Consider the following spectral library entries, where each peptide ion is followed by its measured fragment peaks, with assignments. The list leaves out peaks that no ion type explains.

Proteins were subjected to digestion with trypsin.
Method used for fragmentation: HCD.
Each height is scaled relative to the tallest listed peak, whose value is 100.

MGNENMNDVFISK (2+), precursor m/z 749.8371
234.1451 100 y2+
244.0928 28 int NE
303.1128 30 b3+
347.2301 37 y3+
494.3001 64 y4+
822.4357 33 y7+
953.4730 28 y8+
Certainty: 99%

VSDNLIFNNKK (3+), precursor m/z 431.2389
147.1131 59 y1+
159.1126 19 a2+
187.1082 22 b2+
317.1093 58 int SDN
389.2501 22 y3+
495.7816 15 y8++
503.2945 27 y4+
650.3561 100 y5+
746.4139 21 y6-NH3+
763.4418 73 y6+
Certainty: 99%

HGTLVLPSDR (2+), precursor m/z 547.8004
167.0935 19 a2+
175.1185 78 y1+
195.0872 100 b2+
273.1182 32 y2-NH3+
474.2332 19 y4+
587.3118 34 y5+
686.3926 24 y6+
799.4673 24 y7+
882.4993 20 y8-H2O+
900.5085 30 y8+
957.5300 61 y9+
Certainty: 99%